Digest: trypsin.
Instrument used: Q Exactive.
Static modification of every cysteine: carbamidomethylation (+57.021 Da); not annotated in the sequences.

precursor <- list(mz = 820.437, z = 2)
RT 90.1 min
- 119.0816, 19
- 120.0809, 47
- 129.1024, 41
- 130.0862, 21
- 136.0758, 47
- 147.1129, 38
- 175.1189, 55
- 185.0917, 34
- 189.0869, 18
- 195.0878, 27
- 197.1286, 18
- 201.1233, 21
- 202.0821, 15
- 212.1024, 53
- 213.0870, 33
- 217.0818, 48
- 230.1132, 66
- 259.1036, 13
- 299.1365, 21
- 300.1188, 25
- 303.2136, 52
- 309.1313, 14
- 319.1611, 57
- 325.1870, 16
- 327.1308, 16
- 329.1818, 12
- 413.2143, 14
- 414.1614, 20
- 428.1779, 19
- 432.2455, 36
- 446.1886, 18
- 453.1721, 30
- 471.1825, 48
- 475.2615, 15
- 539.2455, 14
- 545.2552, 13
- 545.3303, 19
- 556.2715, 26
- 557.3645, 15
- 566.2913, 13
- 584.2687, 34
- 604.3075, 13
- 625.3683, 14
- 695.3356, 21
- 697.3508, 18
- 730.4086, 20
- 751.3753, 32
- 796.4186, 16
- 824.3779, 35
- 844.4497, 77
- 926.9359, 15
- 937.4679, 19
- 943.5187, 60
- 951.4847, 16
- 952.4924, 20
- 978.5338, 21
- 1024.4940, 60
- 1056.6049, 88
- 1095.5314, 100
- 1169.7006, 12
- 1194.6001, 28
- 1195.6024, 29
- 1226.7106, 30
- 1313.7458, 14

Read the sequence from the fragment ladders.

Precursor record: m/z 820.437 | charge 2+ | neutral mass 1638.859 Da.

y-ion ladder, read starting at the C-terminus, from H2O plus a proton (19.018):
y1 147.1129: +128.0951 = K
y3 319.1611: +172.0482 = a gap consistent with D + G
y4 432.2455: +113.0844 = L/I
y5 545.3303: +113.0848 = L/I
y7 730.4086: +185.0783 = a gap consistent with A + N, or G + Q
y8 844.4497: +114.0411 = N
y9 943.5187: +99.0690 = V
y10 1056.6049: +113.0862 = L/I
y11 1169.7006: +113.0957 = L/I
y12 1226.7106: +57.0100 = G
y13 1313.7458: +87.0352 = S
MH+ minus the last y ion: 326.12 = possibly Y + Y

b series, read from the N-terminus, starting from a proton (1.007):
b2 213.0870: +212.0797 = a gap consistent with D + P
b3 327.1308: +114.0438 = N
b4 414.1614: +87.0306 = S
b5 471.1825: +57.0211 = G
b6 584.2687: +113.0862 = L/I
b7 697.3508: +113.0821 = L/I
b8 796.4186: +99.0678 = V
b? 1095.5314: +299.1128 = unidentified residues

From these steps alone: [gap 212.0797]NSGLLVN[gap 185.0783]LL[gap 172.0482]K. Leu and Ile weigh the same, so both are written L.

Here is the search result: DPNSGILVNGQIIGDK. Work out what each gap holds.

212.0797: DP, 212.080 by calculation
185.0783: GQ, 185.080 by calculation
172.0482: GD, 172.048 by calculation
The peptide's calculated mass is 1638.858 Da.

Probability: 0.99
Marked peaks:
1095.53 b11
1056.60 y10
844.45 y8
943.52 y9
319.16 y3
212.10 int(PN)
471.18 b5
129.10 y1-H2O
147.11 y1
432.25 y4
584.27 b6
185.09 a2
213.09 b2
1226.71 y12
453.17 b5-H2O
556.27 a6
299.14 a3
130.09 y1-NH3
730.41 y7
414.16 b4
545.33 y5
697.35 b7
796.42 b8
327.13 b3
202.08 int(NS)
1313.75 y13
413.21 int(NGQI)
259.10 int(NSG)
1169.70 y11